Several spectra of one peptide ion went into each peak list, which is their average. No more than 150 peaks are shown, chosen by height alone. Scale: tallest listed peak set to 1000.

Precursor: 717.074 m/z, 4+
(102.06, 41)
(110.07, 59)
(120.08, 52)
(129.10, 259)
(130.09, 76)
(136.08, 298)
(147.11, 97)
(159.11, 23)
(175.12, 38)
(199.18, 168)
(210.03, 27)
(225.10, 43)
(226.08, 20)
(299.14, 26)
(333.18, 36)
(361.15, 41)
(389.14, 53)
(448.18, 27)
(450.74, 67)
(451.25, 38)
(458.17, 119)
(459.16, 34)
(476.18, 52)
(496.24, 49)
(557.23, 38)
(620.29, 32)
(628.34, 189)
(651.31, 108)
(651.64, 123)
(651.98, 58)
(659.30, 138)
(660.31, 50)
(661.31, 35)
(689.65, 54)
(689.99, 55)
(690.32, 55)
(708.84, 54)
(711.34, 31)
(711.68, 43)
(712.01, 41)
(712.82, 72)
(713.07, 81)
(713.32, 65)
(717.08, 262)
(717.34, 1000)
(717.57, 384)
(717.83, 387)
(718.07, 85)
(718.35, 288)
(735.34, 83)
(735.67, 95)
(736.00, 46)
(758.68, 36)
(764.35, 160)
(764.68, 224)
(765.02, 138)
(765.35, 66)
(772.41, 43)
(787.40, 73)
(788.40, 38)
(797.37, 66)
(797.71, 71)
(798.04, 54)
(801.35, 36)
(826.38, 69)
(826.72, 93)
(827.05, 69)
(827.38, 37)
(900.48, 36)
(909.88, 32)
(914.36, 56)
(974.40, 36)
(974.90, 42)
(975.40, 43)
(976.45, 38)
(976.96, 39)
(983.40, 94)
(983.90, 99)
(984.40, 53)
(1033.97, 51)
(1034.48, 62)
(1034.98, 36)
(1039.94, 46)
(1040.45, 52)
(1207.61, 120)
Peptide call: Q[-17.0265]NYSVSHN[+0.9840]GRWDYGTSELKYYGEK (very high)
Calculated monoisotopic mass: 2864.2678 Da
Share of listed intensity explained: 61%
Bond coverage: 13 of 23
Protein match: Colicin I receptor (cirA, P17315)
Residues whose order the peaks leave open: Q1-N2, G9-E17, G22-E23
Ions assigned:
| m/z | ion |
|---|---|
| 147.11 | y1 |
| 333.18 | y3 |
| 496.24 | y4 |
| 659.30 | y5 |
| 787.40 | y6 |
| 900.48 | y7 |
| 450.74 | y7^2 |
| 976.45 | y16^2 |
| 651.31 | y16^3 |
| 1033.97 | y17^2 |
| 689.65 | y17^3 |
| 735.34 | y18^3 |
| 764.35 | y19^3 |
| 797.37 | y20^3 |
| 826.38 | y21^3 |
| 226.08 | b2 |
| 389.14 | b3 |
| 476.18 | b4 |
| 914.36 | b8 |
| 983.40 | b17^2 |
| 1039.94 | b18^2 |
| 129.10 | y1-H2O |
| 130.09 | y1-NH3 |
| 458.17 | b4-H2O |
| 557.23 | b5-H2O |
| 909.88 | b16-H2O^2 |
| 974.40 | b17-H2O^2 |
| 361.15 | a3 |
| 448.18 | a4 |
| 712.82 | precursor-NH3^4 |
| 717.08 | precursor^4 |
| 225.10 | internal SH |
| 102.06 | imm. E |
| 110.07 | imm. H |
| 136.08 | imm. Y |
| 451.25 | y7^2 13C |
| 459.16 | b4-H2O 13C |
| 651.64 | y16^3 13C |
| 651.98 | y16^3 13C2 |
| 660.31 | y5 13C |
| 661.31 | y5 13C2 |
| 689.99 | y17^3 13C |
| 690.32 | y17^3 13C2 |
| 713.07 | precursor-NH3^4 13C |
| 713.32 | precursor-NH3^4 13C2 |
| 735.67 | y18^3 13C |
| 736.00 | y18^3 13C2 |
| 764.68 | y19^3 13C |
| 765.02 | y19^3 13C2 |
| 765.35 | y19^3 13C3 |
| 788.40 | y6 13C |
| 797.71 | y20^3 13C |
| 798.04 | y20^3 13C2 |
| 826.72 | y21^3 13C |
| 827.05 | y21^3 13C2 |
| 827.38 | y21^3 13C3 |
| 974.90 | b17-H2O^2 13C |
| 975.40 | b17-H2O^2 13C2 |
| 976.96 | y16^2 13C |
| 983.90 | b17^2 13C |
| 984.40 | b17^2 13C2 |
| 1034.48 | y17^2 13C |
| 1034.98 | y17^2 13C2 |
| 1040.45 | b18^2 13C |

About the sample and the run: Source species: Escherichia coli. Fragmented by HCD.